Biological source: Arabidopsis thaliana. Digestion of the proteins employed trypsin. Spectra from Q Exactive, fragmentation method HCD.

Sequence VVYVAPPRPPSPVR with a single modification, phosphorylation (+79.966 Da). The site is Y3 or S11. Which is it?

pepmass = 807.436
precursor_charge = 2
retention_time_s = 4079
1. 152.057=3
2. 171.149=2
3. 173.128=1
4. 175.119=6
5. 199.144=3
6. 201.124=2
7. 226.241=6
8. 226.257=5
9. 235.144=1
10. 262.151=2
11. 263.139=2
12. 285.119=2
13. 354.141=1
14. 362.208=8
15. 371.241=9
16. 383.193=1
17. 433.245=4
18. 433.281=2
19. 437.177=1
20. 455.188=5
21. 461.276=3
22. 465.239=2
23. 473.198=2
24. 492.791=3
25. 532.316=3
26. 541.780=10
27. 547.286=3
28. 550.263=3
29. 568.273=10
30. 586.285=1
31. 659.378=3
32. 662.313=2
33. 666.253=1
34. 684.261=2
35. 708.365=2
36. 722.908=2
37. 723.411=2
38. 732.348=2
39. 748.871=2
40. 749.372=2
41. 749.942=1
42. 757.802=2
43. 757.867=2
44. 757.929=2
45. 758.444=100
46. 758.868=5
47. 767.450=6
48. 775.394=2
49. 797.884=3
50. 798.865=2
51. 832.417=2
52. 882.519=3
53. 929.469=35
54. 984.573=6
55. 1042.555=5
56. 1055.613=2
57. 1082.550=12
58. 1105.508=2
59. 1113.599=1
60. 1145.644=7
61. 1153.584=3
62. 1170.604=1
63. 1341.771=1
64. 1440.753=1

Take b3 at 362.208, y9^2 at 541.780 and y9 at 1082.550: this evidence fits S11 and not Y3. The answer is S11, corresponding to VVYVAPPRPPS[Phospho]PVR.

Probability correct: 99%
Explained peaks: 171.149 -> a2, 175.119 -> y1, 199.144 -> b2, 235.144 -> int. VY-28, 263.139 -> int. VY, 362.208 -> b3, 371.241 -> y3, 433.245 -> int. VYVA, 433.281 -> a4, 461.276 -> b4, 492.791 -> y9-98^2, 532.316 -> b5, 541.780 -> y9^2, 659.378 -> y12-98^2, 708.365 -> y12^2, 732.348 -> y6, 758.444 -> precursor-98^2, 882.519 -> b8, 984.573 -> y9-98, 1055.613 -> y10-98, 1082.550 -> y9, 1145.644 -> b11-98, 1153.584 -> y10, 1341.771 -> b13-98